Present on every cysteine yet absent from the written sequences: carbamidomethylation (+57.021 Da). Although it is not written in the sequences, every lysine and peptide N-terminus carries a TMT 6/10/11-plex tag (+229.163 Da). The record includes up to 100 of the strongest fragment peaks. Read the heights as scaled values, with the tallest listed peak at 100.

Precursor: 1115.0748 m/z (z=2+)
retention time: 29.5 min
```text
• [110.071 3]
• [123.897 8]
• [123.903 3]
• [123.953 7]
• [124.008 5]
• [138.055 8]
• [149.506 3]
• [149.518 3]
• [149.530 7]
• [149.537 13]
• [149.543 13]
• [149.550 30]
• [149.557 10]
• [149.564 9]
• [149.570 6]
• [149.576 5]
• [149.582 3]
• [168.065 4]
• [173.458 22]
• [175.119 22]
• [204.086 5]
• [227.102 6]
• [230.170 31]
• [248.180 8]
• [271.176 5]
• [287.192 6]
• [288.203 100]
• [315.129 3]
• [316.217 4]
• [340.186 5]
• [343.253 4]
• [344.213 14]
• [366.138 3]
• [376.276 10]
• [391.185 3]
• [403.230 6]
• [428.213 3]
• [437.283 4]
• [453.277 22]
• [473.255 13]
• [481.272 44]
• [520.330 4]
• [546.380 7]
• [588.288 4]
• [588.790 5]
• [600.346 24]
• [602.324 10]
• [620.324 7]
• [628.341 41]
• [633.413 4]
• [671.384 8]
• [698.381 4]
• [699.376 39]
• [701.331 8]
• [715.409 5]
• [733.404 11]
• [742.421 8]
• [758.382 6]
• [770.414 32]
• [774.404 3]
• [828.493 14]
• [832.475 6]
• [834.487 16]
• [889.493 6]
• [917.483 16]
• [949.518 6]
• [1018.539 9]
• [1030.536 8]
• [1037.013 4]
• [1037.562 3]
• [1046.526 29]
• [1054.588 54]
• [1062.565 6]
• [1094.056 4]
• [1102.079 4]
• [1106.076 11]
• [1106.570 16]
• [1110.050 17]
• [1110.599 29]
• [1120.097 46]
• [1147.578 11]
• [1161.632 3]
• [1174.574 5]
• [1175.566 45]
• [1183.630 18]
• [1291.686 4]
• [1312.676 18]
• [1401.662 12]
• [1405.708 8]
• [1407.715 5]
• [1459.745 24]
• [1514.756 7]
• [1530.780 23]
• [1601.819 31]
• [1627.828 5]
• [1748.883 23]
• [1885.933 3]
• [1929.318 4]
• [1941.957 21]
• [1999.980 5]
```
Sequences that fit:
1. GGHFAAFEEPELLAQDIR	99%
Modified residues: only the fixed ones
Elemental formula: C98[13C]4H154N25[15N]O30
Monoisotopic mass: 2228.1429 Da
Share of listed intensity explained: 66%
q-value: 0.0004
Protein: Epoxide hydrolase 1 (EPHX1, P07099)
Taxon: Homo sapiens
Measured neutral mass: 2228.135 Da
Residues the ladder does not order: P10-E11, A14-Q15
Peak assignments:
175.119 → y1
288.203 → y2
403.230 → y3
602.324 → y5
715.409 → y6
828.493 → y7
1054.588 → y9
1183.630 → y10
1312.676 → y11
1459.745 → y12
1530.780 → y13
1601.819 → y14
1748.883 → y15
1885.933 → y16
287.192 → b1
344.213 → b2
481.272 → b3
628.341 → b4
699.376 → b5
770.414 → b6
917.483 → b7
1046.526 → b8
1175.566 → b9
588.288 → b9(2+)
1401.662 → b11
701.331 → b11(2+)
1514.756 → b12
1627.828 → b13
1941.957 → b16
271.176 → y2-NH3
698.381 → y6-NH3
1037.562 → y9-NH3
316.217 → a2
453.277 → a3
600.346 → a4
671.384 → a5
742.421 → a6
889.493 → a7
1147.578 → a9
1106.076 → p-H2O(2+)
1106.570 → p-NH3(2+)
227.102 → int(EP)
315.129 → int(AQD)
340.186 → int(PEL)
428.213 → int(LAQD)
110.071 → imm. H
230.170 → intact tag
588.790 → b9(2+) M+1

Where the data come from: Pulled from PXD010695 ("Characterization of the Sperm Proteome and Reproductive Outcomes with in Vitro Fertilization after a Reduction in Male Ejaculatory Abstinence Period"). The sample analysed here came from Homo sapiens. Sperm proteins digested with trypsin; label-free LC-MS/MS proteomics and analysis of lysine modifications (trimethyl, butyryl, propionyl, malonyl). Sample details: material: sperm from semen; clinical group: normal. The enzyme used for digestion was trypsin. Instrument and fragmentation method: Orbitrap Fusion, HCD.